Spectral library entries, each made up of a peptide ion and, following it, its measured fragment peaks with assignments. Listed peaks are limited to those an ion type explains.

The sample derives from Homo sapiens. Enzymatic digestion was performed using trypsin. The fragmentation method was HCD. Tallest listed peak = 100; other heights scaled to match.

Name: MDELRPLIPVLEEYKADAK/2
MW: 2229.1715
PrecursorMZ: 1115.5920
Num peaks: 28
129.102 27 y1-H2O
147.112 7 y1
218.149 14 y2
259.094 5 int(EE)
333.176 12 y3
404.216 44 y4
532.307 26 y5
645.300 42 b5
695.374 10 y6
806.403 7 y7-H2O
824.417 9 y7
928.034 21 y16++
940.519 32 b16-H2O++
941.006 11 b16-NH3++
949.498 35 b16++
968.517 100 b8
992.553 52 y17++
1007.021 98 b17++
1042.538 35 b18++
1106.587 38 parent-H2O++
1107.087 71 parent-NH3++
1164.648 22 b10
1262.666 29 y11
1277.728 27 b11
1406.766 11 b12
1535.803 45 b13
1698.881 33 b14
1826.988 11 b15
Posterior probability: 99%